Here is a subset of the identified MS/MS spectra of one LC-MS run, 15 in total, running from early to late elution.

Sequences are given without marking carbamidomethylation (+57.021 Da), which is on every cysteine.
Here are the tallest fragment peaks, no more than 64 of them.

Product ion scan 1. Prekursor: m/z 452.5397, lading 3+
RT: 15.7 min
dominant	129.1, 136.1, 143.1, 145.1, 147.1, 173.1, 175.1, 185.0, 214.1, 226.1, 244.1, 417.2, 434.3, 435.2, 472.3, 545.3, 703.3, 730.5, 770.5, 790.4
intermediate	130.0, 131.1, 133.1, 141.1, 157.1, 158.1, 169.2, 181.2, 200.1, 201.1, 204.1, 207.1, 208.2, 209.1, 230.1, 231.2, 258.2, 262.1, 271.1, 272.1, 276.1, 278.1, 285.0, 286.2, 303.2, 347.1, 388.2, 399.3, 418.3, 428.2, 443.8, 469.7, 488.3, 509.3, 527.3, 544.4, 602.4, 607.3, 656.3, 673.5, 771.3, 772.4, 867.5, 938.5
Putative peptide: AACDAHGEQLQR
Reliability: high
Molecular formula: C53H86N20O20S
Precursor error: -5.5 ppm
Source protein: Choline/carnitine acyltransferase domain-containing protein (AB1Y20_020186, A0AB34JXE7)
Explained peaks: {"b2": 143.1, "y1-H2O": 157.1, "y1": 175.1, "y2": 303.2, "y7^2+": 434.3, "y8^2+": 469.7, "b10^2+ or y9^2+": 527.3, "y4": 544.4, "y10^2+": 607.3, "y5": 673.5, "y6": 730.5, "y7": 867.5, "y8": 938.5}

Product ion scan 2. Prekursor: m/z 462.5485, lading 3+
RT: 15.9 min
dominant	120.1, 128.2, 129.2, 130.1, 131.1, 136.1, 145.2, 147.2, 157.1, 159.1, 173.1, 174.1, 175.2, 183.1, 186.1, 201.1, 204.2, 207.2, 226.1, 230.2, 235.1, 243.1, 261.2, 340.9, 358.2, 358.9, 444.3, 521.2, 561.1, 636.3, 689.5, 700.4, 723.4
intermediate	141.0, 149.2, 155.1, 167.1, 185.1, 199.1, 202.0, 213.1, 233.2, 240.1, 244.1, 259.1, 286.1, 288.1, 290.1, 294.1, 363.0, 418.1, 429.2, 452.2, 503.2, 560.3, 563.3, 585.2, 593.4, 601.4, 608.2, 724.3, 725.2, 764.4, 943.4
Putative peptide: VTGGQDKDGFSM[+15.9949]K
Reliability: fairly high
Molecular formula: C57H92N16O22S
Precursor error: -4.0 ppm
Source protein: 40S ribosomal protein S6 (AB1Y20_010605, A0AB34IP16)
Explained peaks: {"immonium F": 120.1, "y1-H2O": 129.2, "y1": 147.2, "a2": 173.1, "b2-H2O": 183.1, "b2": 201.1, "a3": 230.2, "b3-H2O": 240.1, "y2": 294.1, "b10^2+": 503.2, "y5": 585.2, "y11^2+": 593.4, "y6": 700.4, "y8": 943.4}

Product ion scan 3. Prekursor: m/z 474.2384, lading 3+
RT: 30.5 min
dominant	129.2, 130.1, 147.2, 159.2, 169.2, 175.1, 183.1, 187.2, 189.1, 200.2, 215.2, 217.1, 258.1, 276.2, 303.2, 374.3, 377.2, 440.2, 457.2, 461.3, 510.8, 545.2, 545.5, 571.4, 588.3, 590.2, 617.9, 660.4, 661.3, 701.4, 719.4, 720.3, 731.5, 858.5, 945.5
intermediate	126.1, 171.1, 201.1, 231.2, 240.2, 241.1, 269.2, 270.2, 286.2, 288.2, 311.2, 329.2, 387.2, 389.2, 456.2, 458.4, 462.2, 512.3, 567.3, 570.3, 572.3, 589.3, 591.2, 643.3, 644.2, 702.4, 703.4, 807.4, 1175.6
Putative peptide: VSTLGRPMSDTEK
Reliability: high
Molecular formula: C58H101N17O22S
Precursor error: -6.6 ppm
Source protein: Adenosylhomocysteinase (AB1Y20_002064, A0AB34J6W0)
Explained peaks: {"y1-H2O": 129.2, "y1": 147.2, "a2": 159.2, "b2-H2O": 169.2, "b2": 187.2, "y3^2+": 189.1, "y2-H2O": 258.1, "b3-H2O": 270.2, "y2": 276.2, "b3": 288.2, "y3": 377.2, "b5-H2O": 440.2, "b9-H2O^2+": 456.2, "y9^2+": 510.8, "y10^2+": 567.3, "y11^2+": 617.9, "y12^2+": 661.3, "y7": 807.4}

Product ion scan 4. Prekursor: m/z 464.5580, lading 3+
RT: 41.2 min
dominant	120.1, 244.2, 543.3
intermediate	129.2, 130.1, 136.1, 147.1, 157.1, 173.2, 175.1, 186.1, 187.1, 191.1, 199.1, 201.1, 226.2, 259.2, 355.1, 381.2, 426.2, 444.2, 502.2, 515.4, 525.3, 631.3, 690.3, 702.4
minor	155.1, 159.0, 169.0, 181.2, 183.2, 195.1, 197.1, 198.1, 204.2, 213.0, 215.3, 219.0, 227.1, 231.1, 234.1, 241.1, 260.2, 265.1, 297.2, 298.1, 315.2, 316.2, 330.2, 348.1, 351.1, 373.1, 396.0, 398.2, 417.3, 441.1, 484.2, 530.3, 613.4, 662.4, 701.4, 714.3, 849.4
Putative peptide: KGEEVFAEEEPK
Reliability: high
Molecular formula: C61H94N14O23
Precursor error: -6.8 ppm
Source protein: 60S ribosomal protein L6 (AB1Y20_004774, A0AB34IYI1)
Explained peaks: {"immonium F": 120.1, "y1-H2O": 129.2, "y1": 147.1, "b2": 186.1, "y2-H2O": 226.2, "y2": 244.2, "b3-H2O": 297.2, "b3": 315.2, "y3-H2O": 355.1, "b7^2+": 381.2, "b4-H2O": 426.2, "b4": 444.2, "y4": 502.2, "a5": 515.4, "b5-H2O": 525.3, "b5": 543.3, "y5": 631.3, "b6": 690.3, "y6": 702.4, "y7": 849.4}

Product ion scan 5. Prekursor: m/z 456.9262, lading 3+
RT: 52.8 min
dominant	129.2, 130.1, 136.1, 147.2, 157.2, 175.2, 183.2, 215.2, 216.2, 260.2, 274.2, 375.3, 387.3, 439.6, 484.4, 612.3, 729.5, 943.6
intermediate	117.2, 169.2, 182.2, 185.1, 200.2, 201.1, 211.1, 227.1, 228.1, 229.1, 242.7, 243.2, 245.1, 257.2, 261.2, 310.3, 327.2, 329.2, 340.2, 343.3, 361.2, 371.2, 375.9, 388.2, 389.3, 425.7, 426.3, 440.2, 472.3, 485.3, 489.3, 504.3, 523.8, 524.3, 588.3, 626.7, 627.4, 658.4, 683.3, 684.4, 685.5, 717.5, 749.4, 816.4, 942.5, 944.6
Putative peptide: VQAKPELVDEIK
Reliability: high
Molecular formula: C61H105N15O20
Precursor error: -6.8 ppm
Source protein: WIBG Mago-binding domain-containing protein (AB1Y20_016463, A0AB34IFY5)
Explained peaks: {"y1-H2O": 129.2, "y1": 147.2, "a2": 200.2, "b2-NH3": 211.1, "y2-NH3": 243.2, "y2": 260.2, "b6^2+": 327.2, "y3-H2O": 371.2, "y3": 389.3, "y4": 504.3, "b5": 524.3, "b11^2+": 612.3, "y8": 942.5}

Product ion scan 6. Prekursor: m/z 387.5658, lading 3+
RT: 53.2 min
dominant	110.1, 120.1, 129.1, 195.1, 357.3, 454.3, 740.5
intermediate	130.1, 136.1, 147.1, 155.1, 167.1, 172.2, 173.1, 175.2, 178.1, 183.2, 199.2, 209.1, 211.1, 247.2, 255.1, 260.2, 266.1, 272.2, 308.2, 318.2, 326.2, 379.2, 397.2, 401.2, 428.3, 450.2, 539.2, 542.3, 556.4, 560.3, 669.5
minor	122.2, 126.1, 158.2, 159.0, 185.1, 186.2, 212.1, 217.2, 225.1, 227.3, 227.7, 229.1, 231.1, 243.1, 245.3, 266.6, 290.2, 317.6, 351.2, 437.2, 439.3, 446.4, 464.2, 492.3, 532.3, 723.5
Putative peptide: LLGHALQGVPR
Reliability: high
Molecular formula: C52H89N17O13
Precursor error: -6.0 ppm
Source protein: NADP-dependent oxidoreductase domain-containing protein (AB1Y20_005568, A0AB34J6F2)
Explained peaks: {"immonium H": 110.1, "y1-NH3": 158.2, "y1": 175.2, "a2": 199.2, "b4^2+": 211.1, "b2": 227.3, "y2-NH3": 255.1, "b3-H2O": 266.1, "y2": 272.2, "y4": 428.3, "y8^2+": 439.3, "b5": 492.3, "y5": 556.4, "y6": 669.5, "y7": 740.5}

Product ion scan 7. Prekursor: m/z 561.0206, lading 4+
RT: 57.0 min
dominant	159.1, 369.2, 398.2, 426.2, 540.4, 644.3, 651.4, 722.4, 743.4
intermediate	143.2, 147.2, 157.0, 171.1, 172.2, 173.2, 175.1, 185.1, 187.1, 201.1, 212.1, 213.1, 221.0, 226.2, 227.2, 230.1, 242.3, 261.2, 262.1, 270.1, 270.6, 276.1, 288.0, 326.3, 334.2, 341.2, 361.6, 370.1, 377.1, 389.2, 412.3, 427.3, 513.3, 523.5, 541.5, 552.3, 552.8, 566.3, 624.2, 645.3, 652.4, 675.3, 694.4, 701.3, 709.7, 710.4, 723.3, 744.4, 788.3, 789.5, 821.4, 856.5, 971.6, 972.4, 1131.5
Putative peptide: RIVGPQATGETCDIVMDHGGK
Reliability: high
Molecular formula: C92H153N29O32S2
Precursor error: -6.5 ppm
Source protein: ferredoxin--NADP(+) reductase (AB1Y20_018307, A0AB34JQG2)
Explained peaks: {"y1": 147.2, "b3^2+": 185.1, "y2-NH3": 187.1, "a2": 242.3, "y3": 261.2, "b2": 270.1, "b6^2+": 326.3, "a3": 341.2, "b3": 369.2, "b3 13C": 370.1, "y4": 398.2, "b8^2+": 412.3, "b4": 426.2, "b4 13C": 427.3, "y5": 513.3, "b5": 523.5, "y10^2+": 566.3, "y6": 644.3, "y6 13C": 645.3, "b6": 651.4, "b6 13C": 652.4, "a7": 694.4, "y13^2+": 709.7, "b7": 722.4, "b7 13C": 723.3, "y7": 743.4, "y7 13C": 744.4, "y8": 856.5, "y9": 971.6, "y9 13C": 972.4, "y10": 1131.5}

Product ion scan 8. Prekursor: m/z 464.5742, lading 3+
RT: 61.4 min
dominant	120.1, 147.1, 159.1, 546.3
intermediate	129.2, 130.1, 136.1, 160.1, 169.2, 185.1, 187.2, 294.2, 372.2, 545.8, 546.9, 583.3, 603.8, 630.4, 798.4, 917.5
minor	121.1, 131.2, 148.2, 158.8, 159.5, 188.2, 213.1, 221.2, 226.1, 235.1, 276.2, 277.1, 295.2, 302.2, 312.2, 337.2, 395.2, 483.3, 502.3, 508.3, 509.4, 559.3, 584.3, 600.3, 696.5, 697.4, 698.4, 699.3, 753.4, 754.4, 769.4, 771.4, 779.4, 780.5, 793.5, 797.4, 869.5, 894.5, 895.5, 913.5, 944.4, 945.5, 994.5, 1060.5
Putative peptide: SVDPVDRDITFK
Reliability: high
Molecular formula: C61H98N16O21
Precursor error: -6.1 ppm
Source protein: Acetyl-CoA carboxylase (AB1Y20_014521, A0AB34IBJ9)
Explained peaks: {"immonium F": 120.1, "y1-H2O": 129.2, "y1-NH3": 130.1, "y1": 147.1, "a2": 159.1, "b2-H2O": 169.2, "b2": 187.2, "y2-H2O": 276.2, "y2": 294.2, "b3": 302.2, "y3": 395.2, "y4": 508.3, "y9^2+": 546.3, "b7": 769.4, "y6": 779.4, "y7": 894.5}

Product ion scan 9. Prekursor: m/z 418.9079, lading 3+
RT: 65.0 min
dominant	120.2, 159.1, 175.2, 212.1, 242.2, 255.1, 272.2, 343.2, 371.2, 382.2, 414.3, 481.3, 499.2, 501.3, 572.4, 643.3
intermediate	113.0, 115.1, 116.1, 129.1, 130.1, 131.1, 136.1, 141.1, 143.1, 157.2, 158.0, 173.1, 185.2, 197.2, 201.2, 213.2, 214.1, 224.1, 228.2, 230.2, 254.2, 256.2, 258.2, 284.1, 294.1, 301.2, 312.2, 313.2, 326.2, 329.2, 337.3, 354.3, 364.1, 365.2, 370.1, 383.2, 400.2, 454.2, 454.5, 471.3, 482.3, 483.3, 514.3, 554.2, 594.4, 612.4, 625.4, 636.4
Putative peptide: QLSAVIAASAAPR
Reliability: high
Molecular formula: C54H95N17O17
Precursor error: -5.8 ppm
Source protein: Uncharacterized protein (AB1Y20_017598, A0AB34JKP4)
Explained peaks: {"y1": 175.2, "a2": 214.1, "b2-H2O": 224.1, "b2": 242.2, "y2": 272.2, "a3": 301.2, "b3-NH3": 312.2, "y3-NH3": 326.2, "b3": 329.2, "y3": 343.2, "b4-H2O": 382.2, "b4": 400.2, "y4": 414.3, "a5": 471.3, "b5-H2O": 481.3, "b5": 499.2, "y5": 501.3, "y6": 572.4, "b6-H2O": 594.4, "b6": 612.4, "y7": 643.3}

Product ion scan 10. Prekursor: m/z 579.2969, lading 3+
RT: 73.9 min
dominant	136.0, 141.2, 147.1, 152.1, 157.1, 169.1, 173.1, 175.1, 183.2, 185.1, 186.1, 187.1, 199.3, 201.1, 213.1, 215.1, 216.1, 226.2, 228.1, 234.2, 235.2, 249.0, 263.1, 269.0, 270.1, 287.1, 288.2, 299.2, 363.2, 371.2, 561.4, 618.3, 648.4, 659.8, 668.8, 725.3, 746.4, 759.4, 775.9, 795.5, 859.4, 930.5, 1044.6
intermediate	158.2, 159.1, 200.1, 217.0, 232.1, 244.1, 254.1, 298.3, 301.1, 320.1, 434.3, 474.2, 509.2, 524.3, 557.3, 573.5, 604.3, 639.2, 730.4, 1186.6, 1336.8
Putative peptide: GQTIEEYRPDLSLSK
Reliability: high
Molecular formula: C75H122N20O27
Precursor error: -5.7 ppm
Source protein: t-SNARE coiled-coil homology domain-containing protein (AB1Y20_010987, A0AB34IN70)
Explained peaks: {"immonium Y": 136.0, "y1": 147.1, "b2-NH3": 169.1, "b2": 186.1, "y2": 234.2, "b3-NH3": 270.1, "b3": 287.1, "y4": 434.3, "prec-H2O^3+": 573.5, "y10^2+": 604.3, "y11^2+": 668.8, "y12^2+": 725.3, "y7": 759.4, "y13^2+": 775.9, "b14^2+": 795.5, "y11": 1336.8}

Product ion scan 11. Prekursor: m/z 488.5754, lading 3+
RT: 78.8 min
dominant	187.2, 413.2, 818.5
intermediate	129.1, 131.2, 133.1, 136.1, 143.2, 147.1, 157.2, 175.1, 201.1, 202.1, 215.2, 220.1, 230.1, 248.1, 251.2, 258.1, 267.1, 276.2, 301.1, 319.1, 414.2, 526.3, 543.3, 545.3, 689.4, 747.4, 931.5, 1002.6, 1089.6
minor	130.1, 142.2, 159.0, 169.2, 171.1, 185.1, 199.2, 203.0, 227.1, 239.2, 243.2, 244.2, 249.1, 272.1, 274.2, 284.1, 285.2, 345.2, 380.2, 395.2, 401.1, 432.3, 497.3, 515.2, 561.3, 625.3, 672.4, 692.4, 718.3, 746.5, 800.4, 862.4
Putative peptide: TLCSALEYLHEK
Reliability: high
Molecular formula: C64H102N16O21S
Precursor error: -5.6 ppm
Source protein: Protein kinase domain-containing protein (AB1Y20_015708, A0AB34K279)
Explained peaks: {"immonium Y": 136.1, "y1": 147.1, "a2": 187.2, "b2": 215.2, "b5^2+": 267.1, "y2": 276.2, "y5^2+": 345.2, "y3": 413.2, "y3 13C": 414.2, "b5-H2O": 515.2, "y4": 526.3, "y9^2+": 545.3, "y10^2+": 625.3, "y5": 689.4, "a7": 747.4, "y6-H2O": 800.4, "y6": 818.5, "y7": 931.5, "y8": 1002.6, "y9": 1089.6}

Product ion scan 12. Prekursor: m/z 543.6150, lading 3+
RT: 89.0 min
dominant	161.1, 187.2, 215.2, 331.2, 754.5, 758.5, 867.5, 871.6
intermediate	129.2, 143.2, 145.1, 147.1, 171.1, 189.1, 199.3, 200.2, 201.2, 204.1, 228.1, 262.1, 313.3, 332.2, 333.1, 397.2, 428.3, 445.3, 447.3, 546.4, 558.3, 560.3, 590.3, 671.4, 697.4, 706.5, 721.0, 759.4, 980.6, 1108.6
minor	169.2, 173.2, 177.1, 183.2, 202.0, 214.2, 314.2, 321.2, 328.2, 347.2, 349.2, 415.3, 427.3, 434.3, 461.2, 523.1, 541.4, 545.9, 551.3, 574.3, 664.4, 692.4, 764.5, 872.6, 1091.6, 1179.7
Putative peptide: TSGGFAQIIGHIDGAGK
Reliability: high
Molecular formula: C71H113N21O23
Precursor error: -5.3 ppm
Source protein: 60S ribosomal protein L8 (AB1Y20_016819, A0AB34I923)
Explained peaks: {"y1-H2O": 129.2, "y1": 147.1, "a2": 161.1, "b2-H2O": 171.1, "y2-NH3": 187.2, "b2": 189.1, "y2": 204.1, "b3-H2O": 228.1, "y4": 332.2, "y7^2+": 349.2, "y9^2+": 434.3, "y5": 447.3, "y6": 560.3, "y12^2+": 590.3, "y14^2+": 692.4, "y7": 697.4, "y15^2+": 721.0, "y8": 754.5, "y16^2+": 764.5, "y9": 867.5, "y10": 980.6, "y11-NH3": 1091.6, "y11": 1108.6, "y12": 1179.7}

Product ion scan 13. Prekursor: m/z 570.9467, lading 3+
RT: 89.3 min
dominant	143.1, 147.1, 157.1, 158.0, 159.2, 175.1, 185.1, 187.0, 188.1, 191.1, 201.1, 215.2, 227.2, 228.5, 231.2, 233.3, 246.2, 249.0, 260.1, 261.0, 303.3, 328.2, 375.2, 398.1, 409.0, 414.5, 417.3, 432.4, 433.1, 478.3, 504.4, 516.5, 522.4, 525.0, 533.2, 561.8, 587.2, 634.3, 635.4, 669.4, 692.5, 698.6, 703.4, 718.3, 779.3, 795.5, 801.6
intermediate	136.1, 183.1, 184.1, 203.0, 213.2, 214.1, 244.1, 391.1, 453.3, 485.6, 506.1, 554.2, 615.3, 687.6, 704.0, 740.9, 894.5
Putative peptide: VITM[+15.9949]ENLDSGLFEAR
Reliability: high
Molecular formula: C73H119N19O26S
Precursor error: -6.5 ppm
Source protein: Uncharacterized protein (AB1Y20_022613, A0AB34JHN5)
Explained peaks: {"y1-H2O": 157.1, "y1": 175.1, "a2": 185.1, "b2": 213.2, "y2": 246.2, "y3": 375.2, "y9^2+": 504.4, "y4": 522.4, "y5": 635.4, "y6": 692.5, "y7": 779.3, "y8": 894.5}

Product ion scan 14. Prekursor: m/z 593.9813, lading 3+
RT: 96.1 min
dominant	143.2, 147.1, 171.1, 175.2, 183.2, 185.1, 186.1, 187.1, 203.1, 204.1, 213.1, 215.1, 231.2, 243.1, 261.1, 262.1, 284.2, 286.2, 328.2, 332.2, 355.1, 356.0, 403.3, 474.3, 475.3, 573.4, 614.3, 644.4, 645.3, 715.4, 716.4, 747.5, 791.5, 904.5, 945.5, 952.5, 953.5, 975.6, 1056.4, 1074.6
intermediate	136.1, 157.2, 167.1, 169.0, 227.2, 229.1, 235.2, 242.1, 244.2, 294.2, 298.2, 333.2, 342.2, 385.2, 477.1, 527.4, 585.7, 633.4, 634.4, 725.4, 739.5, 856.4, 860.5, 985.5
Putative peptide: DDFVHPIQLAAVAAAGGK
Reliability: high
Molecular formula: C80H126N22O24
Precursor error: -5.3 ppm
Source protein: indole-3-glycerol-phosphate synthase (AB1Y20_003223, A0AB34JD35)
Explained peaks: {"y1": 147.1, "a2": 203.1, "y2": 204.1, "b2-H2O": 213.1, "b2": 231.2, "y3-H2O": 243.1, "y3": 261.1, "y4": 332.2, "y5-H2O": 385.2, "y5": 403.3, "y6": 474.3, "y6 13C": 475.3, "b4 or b8^2+": 477.1, "y7": 573.4, "b5": 614.3, "y8": 644.4, "y8 13C": 645.3, "y9": 715.4, "b14^2+": 725.4, "b8": 952.5}

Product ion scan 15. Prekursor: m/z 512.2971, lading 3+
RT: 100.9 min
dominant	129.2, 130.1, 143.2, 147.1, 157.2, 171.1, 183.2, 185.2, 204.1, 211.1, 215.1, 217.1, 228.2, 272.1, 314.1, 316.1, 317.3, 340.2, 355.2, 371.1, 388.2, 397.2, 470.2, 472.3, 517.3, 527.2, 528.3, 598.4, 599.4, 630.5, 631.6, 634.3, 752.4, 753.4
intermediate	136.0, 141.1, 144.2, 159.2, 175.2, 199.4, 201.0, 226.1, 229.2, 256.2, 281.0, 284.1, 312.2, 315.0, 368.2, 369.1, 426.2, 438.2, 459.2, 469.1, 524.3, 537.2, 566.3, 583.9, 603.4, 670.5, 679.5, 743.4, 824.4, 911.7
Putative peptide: VQPLEGPALIEAIGK
Reliability: high
Molecular formula: C70H119N17O21
Precursor error: -4.7 ppm
Source protein: ATP-grasp domain-containing protein (AB1Y20_020128, A0AB34JWF2)
Explained peaks: {"y1-H2O": 129.2, "y1": 147.1, "y3^2+": 159.2, "y2": 204.1, "b2-NH3": 211.1, "b2": 228.2, "y3": 317.3, "y4": 388.2, "b8^2+": 397.2, "b4": 438.2, "y5": 517.3, "y6": 630.5, "y7": 743.4, "y9": 911.7}

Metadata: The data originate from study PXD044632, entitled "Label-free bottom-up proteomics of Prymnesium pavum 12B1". Source organism: Prymnesium parvum. Lyophilized cells lysed in urea/SDS buffer, sonicated, reduced (DTT), alkylated (IAA), trypsin digested; nanoLC C18 (150 mm) 183-min gradient, Orbitrap Fusion positive mode, data-dependent HCD with ion-trap MS2. Recorded for this sample: strain: 12B1; material: lyophilized cell pellet; extract: tryptic peptides (urea/SDS lysate). The protein sample was treated with trypsin for digestion. These are HCD spectra acquired on Orbitrap Fusion. Expect fragment mass errors of up to 0.5 m/z.